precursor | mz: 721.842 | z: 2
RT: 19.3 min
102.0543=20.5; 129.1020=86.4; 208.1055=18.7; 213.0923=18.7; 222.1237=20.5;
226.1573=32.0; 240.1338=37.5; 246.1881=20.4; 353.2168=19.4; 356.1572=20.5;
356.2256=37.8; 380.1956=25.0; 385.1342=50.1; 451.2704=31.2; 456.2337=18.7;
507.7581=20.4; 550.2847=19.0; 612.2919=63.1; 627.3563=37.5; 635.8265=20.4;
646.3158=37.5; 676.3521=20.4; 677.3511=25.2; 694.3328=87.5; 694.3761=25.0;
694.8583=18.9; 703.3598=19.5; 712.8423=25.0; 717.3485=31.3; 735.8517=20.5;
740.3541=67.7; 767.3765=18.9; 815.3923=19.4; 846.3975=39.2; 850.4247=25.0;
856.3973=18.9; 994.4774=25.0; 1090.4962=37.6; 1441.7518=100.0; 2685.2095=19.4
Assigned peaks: 646.3158 (y6), 717.3485 (y7), 846.3975 (y8), 240.1338 (b2), 353.2168 (b3), 222.1237 (b2-H2O), 712.8423 (prec-H2O++), 102.0543 (E immonium)
Assignment: [Gln->pyro-Glu]-QKIEDEAAAEEAR - probable
Modified residues: cyclisation to pyroglutamate on the N-terminus
Molecular formula: C59H95N17O25
Intensity explained: 18%
Backbone bonds with an ion: 5 of 12
Protein: Uncharacterized protein (T265_16139, A0A074YUD1)
Order taken from the database: Q1-K2, E4-D5, A8-R13

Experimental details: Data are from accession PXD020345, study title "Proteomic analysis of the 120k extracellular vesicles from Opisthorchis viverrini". Origin (species): Opisthorchis viverrini. Sample conditions: material: 120k extracellular vesicles from adult worm excretory/secretory products; medium: RPMI 1640 with 1% glucose; extract: surface peptides (trypsin shaving). Digestion protease: trypsin. MS used: TripleTOF 6600.